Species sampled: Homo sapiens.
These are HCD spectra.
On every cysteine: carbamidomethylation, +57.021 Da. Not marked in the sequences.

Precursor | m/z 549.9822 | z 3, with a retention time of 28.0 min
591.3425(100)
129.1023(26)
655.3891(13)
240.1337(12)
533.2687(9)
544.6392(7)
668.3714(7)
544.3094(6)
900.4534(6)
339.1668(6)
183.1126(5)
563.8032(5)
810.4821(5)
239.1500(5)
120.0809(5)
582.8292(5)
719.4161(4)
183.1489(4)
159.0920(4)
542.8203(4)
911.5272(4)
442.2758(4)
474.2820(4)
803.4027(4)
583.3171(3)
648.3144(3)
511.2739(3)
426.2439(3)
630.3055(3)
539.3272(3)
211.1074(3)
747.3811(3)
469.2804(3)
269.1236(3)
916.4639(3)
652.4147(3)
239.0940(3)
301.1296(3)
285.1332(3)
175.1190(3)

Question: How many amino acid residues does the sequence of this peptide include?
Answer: Residues: 14.

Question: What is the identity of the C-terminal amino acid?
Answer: Residue: arginine (R).

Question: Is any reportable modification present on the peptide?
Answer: Yes. On the peptide: cyclisation to pyroglutamate on the N-terminus.

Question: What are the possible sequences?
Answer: (pyro)-QVQKPFLRPELGPR 99%

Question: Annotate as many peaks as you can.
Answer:
mz,ion
120.0809,imm. F
175.1190,y1
183.1126,a2
211.1074,b2
339.1668,b3
442.2758,y4
469.2804,y8 2+
542.8203,y9 2+
544.3094,precursor-NH3 3+
544.6392,precursor-NH3 3+ iso1
582.8292,y10-NH3 2+
591.3425,y10 2+
655.3891,y11 2+
668.3714,y6
719.4161,y12 2+

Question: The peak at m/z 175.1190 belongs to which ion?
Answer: The ion y1 accounts for m/z 175.1190: the last residue (R), charge 1+.

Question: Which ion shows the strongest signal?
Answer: m/z 591.3425 is assigned as y10 2+, that is, the last 10 residues (PFLRPELGPR), charge 2+.

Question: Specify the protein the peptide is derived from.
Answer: Ubiquitin conjugation factor E4 B (UBE4B, O95155), residues 1103 to 1116.